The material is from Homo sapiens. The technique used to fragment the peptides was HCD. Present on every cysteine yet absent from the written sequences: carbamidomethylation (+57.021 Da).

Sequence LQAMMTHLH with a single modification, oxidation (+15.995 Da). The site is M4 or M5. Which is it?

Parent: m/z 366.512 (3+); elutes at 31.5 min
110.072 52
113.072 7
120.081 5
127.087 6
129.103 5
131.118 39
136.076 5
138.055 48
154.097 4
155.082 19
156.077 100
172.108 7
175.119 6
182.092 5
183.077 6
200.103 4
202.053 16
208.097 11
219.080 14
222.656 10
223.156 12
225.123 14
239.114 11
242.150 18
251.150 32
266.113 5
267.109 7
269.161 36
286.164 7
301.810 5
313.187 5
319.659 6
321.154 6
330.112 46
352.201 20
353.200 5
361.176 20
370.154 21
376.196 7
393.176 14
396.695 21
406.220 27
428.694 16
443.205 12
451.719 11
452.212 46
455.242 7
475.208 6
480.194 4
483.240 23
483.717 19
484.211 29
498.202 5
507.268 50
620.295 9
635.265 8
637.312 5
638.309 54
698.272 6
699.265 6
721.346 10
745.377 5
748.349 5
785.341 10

Site: M4. Peptide: LQAM[Oxidation]MTHLH. The fragment evidence, y5(2+) at 319.659 and y5 at 638.309, agrees with M4 but not with M5.

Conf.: high, 99%
Fragment matches:
156.08 → y1
638.31 → y5
110.07 → imm. H
507.27 → y4
269.16 → y2
251.15 → y2-18
484.21 → y8-17(2+)
406.22 → y3
483.24 → internal MTHL
370.15 → internal MTH
396.70 → y7-64(2+)
352.20 → internal THL
361.18 → y6-64(2+)
483.72 → y8-18(2+)
242.15 → b2
428.69 → y7(2+)
225.12 → b2-17
393.18 → y6(2+)
219.08 → internal AM[Oxidation]
239.11 → internal TH
721.35 → y6-64
785.34 → y6
620.30 → y5-18
172.11 → internal QA-28
319.66 → y5(2+)
313.19 → b3
200.10 → internal QA